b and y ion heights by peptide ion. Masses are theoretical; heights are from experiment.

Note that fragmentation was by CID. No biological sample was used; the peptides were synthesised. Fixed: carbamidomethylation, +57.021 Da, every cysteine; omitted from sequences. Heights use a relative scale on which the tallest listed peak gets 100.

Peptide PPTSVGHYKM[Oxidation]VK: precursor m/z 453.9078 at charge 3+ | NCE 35
```text
1165.603 0.1 y10
1114.535 0.1 b10
1064.556 0.3 y9
977.524 0.5 y8
967.500 1.0 b9
878.455 1.9 y7
839.405 0.7 b8
821.434 0.9 y6
684.375 12.0 y5
676.341 8.3 b7
631.832 100.0 y11++
607.305 16.4 b11++
583.305 28.0 y10++
557.771 3.1 b10++
539.282 6.3 b6
532.781 5.2 y9++
521.312 10.3 y4
489.266 1.5 y8++
484.253 3.3 b9++
482.261 0.8 b5
439.731 4.1 y7++
420.206 6.1 b8++
411.221 6.4 y6++
393.217 3.1 y3
383.193 1.7 b4
342.691 7.3 y5++
338.674 16.4 b7++
296.160 0.8 b3
246.181 1.2 y2
197.112 0.1 y3++
195.113 2.4 b2
147.113 1.9 y1
```

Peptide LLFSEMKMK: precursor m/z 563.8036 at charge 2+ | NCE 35
```text
1013.516 2.5 y8
980.494 10.5 b8
900.432 100.0 y7
849.454 2.9 b7
753.363 36.0 y6
721.359 2.8 b6
666.331 10.2 y5
590.318 1.6 b5
537.289 12.0 y4
507.262 24.6 y8++
490.751 0.8 b8++
461.276 1.6 b4
450.720 66.3 y7++
425.231 1.3 b7++
406.248 2.8 y3
377.185 1.0 y6++
374.244 3.2 b3
333.669 0.4 y5++
278.153 4.0 y2
269.148 0.3 y4++
227.175 15.6 b2
```

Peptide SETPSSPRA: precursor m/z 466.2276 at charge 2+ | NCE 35
```text
842.400 0.1 b8
715.373 37.4 y7
614.326 100.0 y6
589.246 3.8 b6
517.273 5.3 y5
502.214 3.2 b5
430.241 3.3 y4
422.712 1.7 y8++
415.182 0.2 b4
358.190 78.9 y7++
343.209 8.5 y3
318.130 64.5 b3
307.666 19.3 y6++
217.082 32.1 b2
```